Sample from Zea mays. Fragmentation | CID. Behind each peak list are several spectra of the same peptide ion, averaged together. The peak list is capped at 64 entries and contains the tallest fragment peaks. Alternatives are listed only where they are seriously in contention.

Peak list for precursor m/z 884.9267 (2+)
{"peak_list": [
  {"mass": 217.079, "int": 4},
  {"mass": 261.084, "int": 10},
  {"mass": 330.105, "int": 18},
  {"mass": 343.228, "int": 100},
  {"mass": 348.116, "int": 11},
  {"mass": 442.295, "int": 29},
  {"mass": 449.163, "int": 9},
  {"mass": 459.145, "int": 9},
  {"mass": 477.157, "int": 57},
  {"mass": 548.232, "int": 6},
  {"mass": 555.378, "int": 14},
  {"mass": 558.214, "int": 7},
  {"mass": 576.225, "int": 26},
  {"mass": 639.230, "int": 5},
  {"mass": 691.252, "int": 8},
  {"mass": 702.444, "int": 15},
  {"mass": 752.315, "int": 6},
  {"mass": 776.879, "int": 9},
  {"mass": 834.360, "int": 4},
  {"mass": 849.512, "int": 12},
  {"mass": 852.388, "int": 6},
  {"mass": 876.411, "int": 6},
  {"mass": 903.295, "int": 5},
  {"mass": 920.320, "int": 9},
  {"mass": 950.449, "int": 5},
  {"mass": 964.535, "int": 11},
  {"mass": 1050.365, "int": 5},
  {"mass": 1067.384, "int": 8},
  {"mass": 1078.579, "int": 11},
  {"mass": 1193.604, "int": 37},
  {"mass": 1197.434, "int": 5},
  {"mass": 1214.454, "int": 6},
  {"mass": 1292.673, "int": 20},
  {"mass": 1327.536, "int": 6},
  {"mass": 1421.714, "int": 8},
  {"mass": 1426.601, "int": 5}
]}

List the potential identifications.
{"DTMEVDNDFFLVPVK": 0.99}

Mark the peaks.
343.228 → y3
477.157 → b4
1193.604 → y10
442.295 → y4
576.225 → b5
1292.673 → y11
330.105 → b3-H2O
702.444 → y6
555.378 → y5
849.512 → y7
964.535 → y8
348.116 → b3
1078.579 → y9
261.084 → internal-ME
449.163 → a4
776.879 → y13^2
459.145 → b4-H2O
920.320 → b8
691.252 → b6
1421.714 → y12
1067.384 → b9
558.214 → b5-H2O
1327.536 → b11
1214.454 → b10
876.411 → parent-NH3^2
548.232 → a5
1050.365 → b9-NH3
903.295 → b8-NH3
1197.434 → b10-NH3
1426.601 → b12
217.079 → b2